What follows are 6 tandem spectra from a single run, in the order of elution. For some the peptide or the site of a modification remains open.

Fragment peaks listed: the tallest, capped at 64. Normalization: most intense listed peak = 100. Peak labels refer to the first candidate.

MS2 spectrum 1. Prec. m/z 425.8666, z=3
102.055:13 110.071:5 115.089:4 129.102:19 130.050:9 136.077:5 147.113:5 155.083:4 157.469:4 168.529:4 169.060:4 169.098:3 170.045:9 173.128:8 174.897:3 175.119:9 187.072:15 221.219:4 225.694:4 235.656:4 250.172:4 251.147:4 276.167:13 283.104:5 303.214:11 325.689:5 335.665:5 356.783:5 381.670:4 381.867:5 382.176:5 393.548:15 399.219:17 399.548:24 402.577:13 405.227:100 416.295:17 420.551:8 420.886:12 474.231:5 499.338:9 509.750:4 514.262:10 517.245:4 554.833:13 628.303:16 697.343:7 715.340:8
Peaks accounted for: none
Suggested sequence: unknown

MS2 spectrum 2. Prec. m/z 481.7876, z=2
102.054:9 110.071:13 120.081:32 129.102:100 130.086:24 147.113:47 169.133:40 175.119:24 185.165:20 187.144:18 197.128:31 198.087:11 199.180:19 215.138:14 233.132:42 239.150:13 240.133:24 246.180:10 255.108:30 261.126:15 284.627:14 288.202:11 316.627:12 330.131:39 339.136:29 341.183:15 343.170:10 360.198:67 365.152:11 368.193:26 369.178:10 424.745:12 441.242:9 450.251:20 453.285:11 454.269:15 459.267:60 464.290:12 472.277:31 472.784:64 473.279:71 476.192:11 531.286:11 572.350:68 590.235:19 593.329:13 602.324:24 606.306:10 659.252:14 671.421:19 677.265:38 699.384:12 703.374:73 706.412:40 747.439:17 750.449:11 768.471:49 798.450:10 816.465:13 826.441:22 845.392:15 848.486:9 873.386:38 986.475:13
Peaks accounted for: 102.05 imm E, 120.08 imm F, 129.10 y1-H2O, 130.09 y1-NH3, 147.11 y1, 239.15 b2-H2O, 240.13 b2-NH3, 246.18 y2, 464.29 y4, 472.78 precursor-H2O(2+), 593.33 y5, 699.38 b6-H2O, 706.41 y6, 798.45 b7-H2O, 816.47 b7
Suggested sequence: QKLEAFVK
P(correct): 0.95
PTMs: none; Calculated monoisotopic mass: 961.5597 Da; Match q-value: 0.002
Likely co-fragmented peptide: RGDM(+15.99)NSPVLVGGAR (3+), giving 175.12 y1, 360.20 y4, 459.27 y5, 476.19 b4, 572.35 y6, 590.24 b5, 671.42 y7, 677.27 b6, 768.47 y8, 873.39 b8, 986.48 b9

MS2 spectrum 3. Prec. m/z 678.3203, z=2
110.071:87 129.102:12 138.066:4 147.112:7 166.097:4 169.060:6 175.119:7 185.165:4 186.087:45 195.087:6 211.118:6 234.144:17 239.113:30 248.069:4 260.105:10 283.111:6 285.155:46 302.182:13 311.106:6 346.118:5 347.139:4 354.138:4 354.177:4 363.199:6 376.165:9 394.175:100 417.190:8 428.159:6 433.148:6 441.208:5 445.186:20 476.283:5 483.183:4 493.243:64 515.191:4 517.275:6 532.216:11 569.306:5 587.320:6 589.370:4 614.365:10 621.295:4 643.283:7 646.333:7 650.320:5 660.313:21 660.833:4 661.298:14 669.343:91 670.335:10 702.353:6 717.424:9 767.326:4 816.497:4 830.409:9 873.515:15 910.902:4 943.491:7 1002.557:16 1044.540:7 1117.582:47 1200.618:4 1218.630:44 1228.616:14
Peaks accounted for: none
Suggested sequence: no confident match
Part of the spectrum fits: HTDEGVQIISTR (2+), giving 175.12 y1, 239.11 b2, 354.14 b3, 363.20 y3, 476.28 y4, 483.18 b4, 589.37 y5, 717.42 y6, 816.50 y7, 873.52 y8, 1002.56 y9, 1117.58 y10, 1218.63 y11

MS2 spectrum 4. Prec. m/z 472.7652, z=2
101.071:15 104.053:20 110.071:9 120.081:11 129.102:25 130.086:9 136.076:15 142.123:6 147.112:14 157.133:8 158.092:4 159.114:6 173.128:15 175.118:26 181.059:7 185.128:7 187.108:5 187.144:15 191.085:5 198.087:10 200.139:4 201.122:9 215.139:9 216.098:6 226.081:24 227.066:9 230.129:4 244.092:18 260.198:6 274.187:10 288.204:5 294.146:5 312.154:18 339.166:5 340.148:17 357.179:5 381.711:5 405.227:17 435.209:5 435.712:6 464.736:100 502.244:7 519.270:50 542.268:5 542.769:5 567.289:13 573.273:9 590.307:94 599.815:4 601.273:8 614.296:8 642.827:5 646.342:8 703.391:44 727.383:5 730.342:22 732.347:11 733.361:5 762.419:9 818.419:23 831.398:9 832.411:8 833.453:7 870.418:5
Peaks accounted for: 104.05 imm M, 129.10 y1-H2O, 130.09 y1-NH3, 147.11 y1, 260.20 y2, 614.30 b6
Suggested sequence: KMPGAEAIK
P(correct): 0.55
Likely co-fragmented peptide: QDIANMVR (2+), giving 175.12 y1, 244.09 b2, 274.19 y2, 357.18 b3, 405.23 y3, 519.27 y4, 590.31 y5, 703.39 y6, 818.42 y7

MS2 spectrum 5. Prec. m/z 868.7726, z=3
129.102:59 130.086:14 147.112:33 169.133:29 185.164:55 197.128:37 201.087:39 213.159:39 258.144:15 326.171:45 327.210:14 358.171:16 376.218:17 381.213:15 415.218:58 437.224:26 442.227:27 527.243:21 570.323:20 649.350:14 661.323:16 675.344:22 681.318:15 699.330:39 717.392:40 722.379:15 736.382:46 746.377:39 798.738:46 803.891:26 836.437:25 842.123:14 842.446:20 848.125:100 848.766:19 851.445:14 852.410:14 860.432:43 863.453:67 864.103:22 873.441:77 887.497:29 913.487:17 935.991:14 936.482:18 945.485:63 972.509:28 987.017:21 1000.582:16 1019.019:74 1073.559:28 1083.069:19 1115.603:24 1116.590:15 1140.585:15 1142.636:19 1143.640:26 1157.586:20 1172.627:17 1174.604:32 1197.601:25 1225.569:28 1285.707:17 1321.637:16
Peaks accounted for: 661.32 b12(2+), 736.38 y13(2+), 842.45 b16-H2O(2+), 851.45 b16(2+), 935.99 y17(2+), 1073.56 y9, 1321.64 b12
Suggested sequence: LMQTM(+15.99)IEKAAGMPIVAPMHTYVR
P(correct): 0.35
Lower-ranked matches: LMQTMIEKAAGM(+15.99)PIVAPMHTYVR [0.05]; LM(+15.99)QTMIEKAAGMPIVAPMHTYVR [0.05]
Localization is not certain.
Likely co-fragmented peptide: VLNDKFGILDGLM(+15.99)TTVHSTTATQK (3+), giving 147.11 y1, 213.16 b2, 376.22 y3, 570.32 b5, 649.35 y6, 717.39 b6, 873.44 y8, 887.50 b8, 972.51 y9, 1000.58 b9, 1174.60 y11

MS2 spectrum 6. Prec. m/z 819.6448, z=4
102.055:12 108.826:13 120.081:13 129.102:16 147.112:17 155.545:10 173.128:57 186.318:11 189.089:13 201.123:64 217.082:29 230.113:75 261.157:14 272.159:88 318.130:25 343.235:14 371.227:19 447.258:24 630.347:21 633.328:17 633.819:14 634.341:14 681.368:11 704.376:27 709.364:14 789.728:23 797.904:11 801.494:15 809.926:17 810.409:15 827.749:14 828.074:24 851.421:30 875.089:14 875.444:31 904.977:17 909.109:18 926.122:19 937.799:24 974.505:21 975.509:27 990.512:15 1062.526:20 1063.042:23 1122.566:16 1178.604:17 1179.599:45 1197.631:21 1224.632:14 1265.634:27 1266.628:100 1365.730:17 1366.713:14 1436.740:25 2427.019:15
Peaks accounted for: none
Suggested sequence: no confident match
Part of the spectrum fits: TVAVSGFGNVAWGAATK (2+), giving 147.11 y1, 201.12 b2, 272.16 b3, 371.23 b4, 447.26 y5, 704.38 y7, 974.51 y10, 1265.63 y13

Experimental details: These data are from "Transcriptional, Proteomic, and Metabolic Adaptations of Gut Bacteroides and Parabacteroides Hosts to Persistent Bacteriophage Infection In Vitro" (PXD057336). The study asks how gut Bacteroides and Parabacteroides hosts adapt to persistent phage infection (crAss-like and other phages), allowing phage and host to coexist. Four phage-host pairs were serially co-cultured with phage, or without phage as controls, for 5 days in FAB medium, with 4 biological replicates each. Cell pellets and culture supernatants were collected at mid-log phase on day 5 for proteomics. Protease: trypsin. Instrument: Orbitrap Exploris 480, HCD.